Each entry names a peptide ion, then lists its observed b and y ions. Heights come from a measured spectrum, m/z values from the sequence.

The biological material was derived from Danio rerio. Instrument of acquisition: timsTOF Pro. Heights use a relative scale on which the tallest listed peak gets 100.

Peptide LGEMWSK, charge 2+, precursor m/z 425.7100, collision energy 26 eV
1. 234.145|31 <y2>
2. 300.155|41 <b3>
3. 420.224|100 <y3>
4. 551.265|56 <y4>
5. 617.275|15 <b5>
6. 680.307|25 <y5>
7. 704.307|13 <b6>
8. 737.329|86 <y6>

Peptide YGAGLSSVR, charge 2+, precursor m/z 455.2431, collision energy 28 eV
1. 221.092|100 <b2>
2. 274.187|41 <y2>
3. 292.129|29 <b3>
4. 349.151|45 <b4>
5. 361.219|70 <y3>
6. 448.251|59 <y4>
7. 561.336|41 <y5>
8. 618.357|21 <y6>
9. 689.394|28 <y7>
10. 735.367|8 <b8>
11. 746.416|40 <y8>

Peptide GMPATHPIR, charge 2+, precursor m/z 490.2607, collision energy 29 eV
1. 286.122|8 <b3>
2. 288.203|8 <y2>
3. 357.159|3 <b4>
4. 385.256|100 <y3>
5. 522.315|18 <y4>
6. 623.362|19 <y5>
7. 694.399|25 <y6>
8. 791.452|66 <y7>
9. 805.403|9 <b8>